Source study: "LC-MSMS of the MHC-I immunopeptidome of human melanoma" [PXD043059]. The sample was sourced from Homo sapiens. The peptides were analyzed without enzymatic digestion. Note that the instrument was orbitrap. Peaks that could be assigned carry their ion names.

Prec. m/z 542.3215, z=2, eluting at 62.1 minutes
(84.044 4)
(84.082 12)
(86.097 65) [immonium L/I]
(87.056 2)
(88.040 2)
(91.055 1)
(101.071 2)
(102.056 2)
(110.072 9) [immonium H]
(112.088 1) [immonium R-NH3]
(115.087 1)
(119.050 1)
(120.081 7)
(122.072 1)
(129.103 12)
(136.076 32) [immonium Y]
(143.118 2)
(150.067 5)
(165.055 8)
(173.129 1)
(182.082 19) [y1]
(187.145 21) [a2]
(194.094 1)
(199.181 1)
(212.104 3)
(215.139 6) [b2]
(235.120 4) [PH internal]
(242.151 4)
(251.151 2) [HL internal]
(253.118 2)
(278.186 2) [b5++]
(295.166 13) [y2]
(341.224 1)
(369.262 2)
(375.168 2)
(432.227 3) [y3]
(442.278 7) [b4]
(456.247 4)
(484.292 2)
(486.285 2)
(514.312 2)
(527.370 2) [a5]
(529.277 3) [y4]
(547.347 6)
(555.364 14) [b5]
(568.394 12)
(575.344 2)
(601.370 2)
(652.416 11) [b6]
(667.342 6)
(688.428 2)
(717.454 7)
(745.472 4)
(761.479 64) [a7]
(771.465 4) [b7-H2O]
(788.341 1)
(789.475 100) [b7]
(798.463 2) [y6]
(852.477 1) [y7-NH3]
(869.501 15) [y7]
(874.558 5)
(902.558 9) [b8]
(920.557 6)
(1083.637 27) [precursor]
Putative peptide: TLARLPHLY
P(correct): 0.99
Theoretical neutral mass: 1082.6237 Da; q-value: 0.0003; Protein match: Tuberin (TSC2, P49815); Protein positions: 849-857; Neutral mass: 1082.628 Da